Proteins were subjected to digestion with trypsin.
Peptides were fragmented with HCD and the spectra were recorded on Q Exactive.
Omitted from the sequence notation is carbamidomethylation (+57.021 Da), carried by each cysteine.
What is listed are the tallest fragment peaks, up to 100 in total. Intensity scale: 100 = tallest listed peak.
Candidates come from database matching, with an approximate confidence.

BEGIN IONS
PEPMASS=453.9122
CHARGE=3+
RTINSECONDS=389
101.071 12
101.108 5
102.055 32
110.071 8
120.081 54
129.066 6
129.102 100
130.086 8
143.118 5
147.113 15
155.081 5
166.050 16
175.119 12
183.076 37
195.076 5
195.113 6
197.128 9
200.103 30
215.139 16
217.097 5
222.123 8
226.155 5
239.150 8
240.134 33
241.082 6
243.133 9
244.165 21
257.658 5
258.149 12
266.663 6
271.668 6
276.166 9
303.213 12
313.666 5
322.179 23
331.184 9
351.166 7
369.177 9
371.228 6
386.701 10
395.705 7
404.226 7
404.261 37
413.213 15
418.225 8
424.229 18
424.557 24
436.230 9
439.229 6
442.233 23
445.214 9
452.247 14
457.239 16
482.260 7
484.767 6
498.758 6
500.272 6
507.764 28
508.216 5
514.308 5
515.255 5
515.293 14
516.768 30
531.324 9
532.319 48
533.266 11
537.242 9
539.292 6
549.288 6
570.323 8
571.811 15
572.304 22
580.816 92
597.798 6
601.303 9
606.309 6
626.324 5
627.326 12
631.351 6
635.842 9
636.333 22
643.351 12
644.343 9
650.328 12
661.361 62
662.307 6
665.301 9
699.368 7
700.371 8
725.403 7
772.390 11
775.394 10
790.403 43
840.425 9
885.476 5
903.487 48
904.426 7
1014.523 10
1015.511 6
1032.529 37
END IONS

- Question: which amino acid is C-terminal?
  Residue: lysine (K).

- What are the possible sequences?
  AQKELEEQTRK (99%)

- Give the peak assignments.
  m/z 101.071: immonium Q
m/z 101.108: immonium K
m/z 102.055: immonium E
m/z 129.102: y1-H2O
m/z 130.086: y1-NH3
m/z 147.113: y1
m/z 183.076: b2-NH3
m/z 200.103: b2
m/z 215.139: EL-CO internal
m/z 243.133: EL internal
m/z 257.658: y4-H2O^2
m/z 258.149: y4-NH3^2
m/z 266.663: y4^2
m/z 303.213: y2
m/z 322.179: y5-H2O^2
m/z 331.184: y5^2
m/z 371.228: KEL internal
m/z 386.701: y6-H2O^2
m/z 395.705: y6^2
m/z 404.261: y3
m/z 439.229: b4-H2O
m/z 452.247: y7^2
m/z 457.239: b4
m/z 500.272: KELE internal
m/z 507.764: y8-H2O^2
m/z 514.308: y4-H2O
m/z 515.255: EQTR internal
m/z 515.293: y4-NH3
m/z 516.768: y8^2
m/z 532.319: y4
m/z 570.323: b5
m/z 571.811: y9-H2O^2
m/z 572.304: y9-NH3^2
m/z 580.816: y9^2
m/z 635.842: y10-H2O^2
m/z 636.333: y10-NH3^2
m/z 643.351: y5-H2O
m/z 661.361: y5
m/z 699.368: b6
m/z 772.390: y6-H2O
m/z 790.403: y6
m/z 885.476: y7-H2O
m/z 903.487: y7
m/z 1014.523: y8-H2O
m/z 1015.511: y8-NH3
m/z 1032.529: y8

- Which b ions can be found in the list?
  b2, b4, b5 and b6.

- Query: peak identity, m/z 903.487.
  The peak at m/z 903.487 is the ion y7, which here means the last 7 residues (LEEQTRK), charge 1+.